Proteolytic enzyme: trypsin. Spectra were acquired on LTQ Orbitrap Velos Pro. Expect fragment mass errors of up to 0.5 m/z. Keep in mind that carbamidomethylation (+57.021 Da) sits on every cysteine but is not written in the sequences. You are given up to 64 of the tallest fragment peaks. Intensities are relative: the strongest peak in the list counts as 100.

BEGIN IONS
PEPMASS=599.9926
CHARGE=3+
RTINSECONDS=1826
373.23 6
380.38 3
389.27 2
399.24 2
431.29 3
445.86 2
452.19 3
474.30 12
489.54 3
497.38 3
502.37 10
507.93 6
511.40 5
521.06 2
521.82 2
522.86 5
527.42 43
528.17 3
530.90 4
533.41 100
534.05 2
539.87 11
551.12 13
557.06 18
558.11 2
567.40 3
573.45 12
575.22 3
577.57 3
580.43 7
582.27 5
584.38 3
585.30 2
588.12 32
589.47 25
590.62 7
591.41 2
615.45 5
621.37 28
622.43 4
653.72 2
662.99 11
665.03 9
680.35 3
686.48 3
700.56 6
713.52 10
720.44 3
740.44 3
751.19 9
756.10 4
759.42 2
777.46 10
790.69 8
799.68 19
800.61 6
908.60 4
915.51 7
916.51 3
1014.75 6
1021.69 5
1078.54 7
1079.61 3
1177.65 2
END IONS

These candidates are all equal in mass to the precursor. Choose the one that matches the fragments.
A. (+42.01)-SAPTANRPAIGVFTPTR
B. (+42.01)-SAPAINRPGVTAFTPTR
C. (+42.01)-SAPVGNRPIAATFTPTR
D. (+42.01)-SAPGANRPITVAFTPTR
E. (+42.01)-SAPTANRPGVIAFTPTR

Answer: A

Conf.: confident, 99%
Ions assigned:
373.23: y3
399.24: b4
474.30: y4
502.37: b10-H2O++
511.40: b10++
527.42: y15-H2O+++
533.41: y15+++
539.87: b11++
557.06: y16+++
584.38: b6
589.47: b12++
621.37: y5
622.43: y5 isotope
662.99: b13++
665.03: y12++
700.56: y13++
713.52: b14++
720.44: y6
740.44: b7
751.19: y14++
759.42: y7-H2O
777.46: y7
799.68: y15++
908.60: b9
1021.69: b10
1078.54: b11
1079.61: b11 isotope
1177.65: b12